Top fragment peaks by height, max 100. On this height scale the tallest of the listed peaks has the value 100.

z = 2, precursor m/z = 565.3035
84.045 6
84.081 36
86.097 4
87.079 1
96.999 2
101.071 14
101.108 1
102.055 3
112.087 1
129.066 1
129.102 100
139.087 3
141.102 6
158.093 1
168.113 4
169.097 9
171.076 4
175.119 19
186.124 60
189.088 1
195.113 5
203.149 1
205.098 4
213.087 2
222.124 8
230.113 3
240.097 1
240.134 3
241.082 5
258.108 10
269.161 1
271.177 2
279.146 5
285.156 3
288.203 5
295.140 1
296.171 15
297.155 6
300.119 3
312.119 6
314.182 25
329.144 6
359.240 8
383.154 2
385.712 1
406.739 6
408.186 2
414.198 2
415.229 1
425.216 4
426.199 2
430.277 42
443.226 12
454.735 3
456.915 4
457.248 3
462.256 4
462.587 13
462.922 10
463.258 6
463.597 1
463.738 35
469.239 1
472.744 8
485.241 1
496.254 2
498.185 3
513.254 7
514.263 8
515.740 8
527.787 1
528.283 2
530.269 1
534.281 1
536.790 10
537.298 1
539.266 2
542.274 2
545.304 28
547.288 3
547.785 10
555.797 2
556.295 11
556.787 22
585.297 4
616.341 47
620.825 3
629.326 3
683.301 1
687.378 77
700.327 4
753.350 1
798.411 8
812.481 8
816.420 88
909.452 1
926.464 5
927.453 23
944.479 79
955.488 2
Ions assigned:
- y1, 175.12
- y2, 288.20
- y3, 359.24
- y4, 430.28
- y5, 545.30
- y6, 616.34
- y7, 687.38
- y8, 816.42
- y9, 944.48
- y9(2+), 472.74
- y10(2+), 536.79
- b2, 186.12
- b3, 314.18
- b4, 443.23
- b5, 514.26
- b6, 585.30
- b7, 700.33
- b10, 955.49
- y1-NH3, 158.09
- y2-NH3, 271.18
- y5-NH3, 528.28
- y8-H2O, 798.41
- y9-H2O, 926.46
- y9-NH3, 927.45
- y9-H2O(2+), 463.74
- y10-H2O(2+), 527.79
- b2-H2O, 168.11
- b2-NH3, 169.10
- b3-H2O, 296.17
- b3-NH3, 297.16
- b4-H2O, 425.22
- b4-NH3, 426.20
- b5-H2O, 496.25
- b7-NH3, 683.30
- b8-H2O, 753.35
- b10-H2O(2+), 469.24
- a4, 415.23
- parent-H2O(2+), 556.30
- parent-NH3(2+), 556.79
- internal QE-CO, 230.11
- internal QE-H2O, 240.10
- internal QE, 258.11
- internal QEA, 329.14
- immonium E-H2O, 84.05
- immonium K-NH3, 84.08
- immonium L/I, 86.10
- immonium Q, 101.07
- immonium K, 101.11
- immonium E, 102.06
- immonium R-NH3, 112.09
Call: GKQEAADAALR
Estimated confidence: firm, 99%
Chemical formula: C46H80N16O17 | Intensity explained: 73% | Cleavages seen: 10 of 10 | Protein: Double-stranded RNA-specific adenosine deaminase (ADAR, P55265) | Location: 780-790 | Taxon: Homo sapiens | Observed mass: 1128.592 Da | Cleavage: one end was not made by the enzyme

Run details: Species of origin: Homo sapiens. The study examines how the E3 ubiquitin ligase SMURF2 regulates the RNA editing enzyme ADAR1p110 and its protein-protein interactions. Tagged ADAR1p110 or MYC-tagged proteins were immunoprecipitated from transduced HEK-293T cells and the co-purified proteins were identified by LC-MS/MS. Experimental condition: strain: HEK-293T; material: cells. Digestion: trypsin. Fragment spectra were generated by HCD and measured on Q Exactive.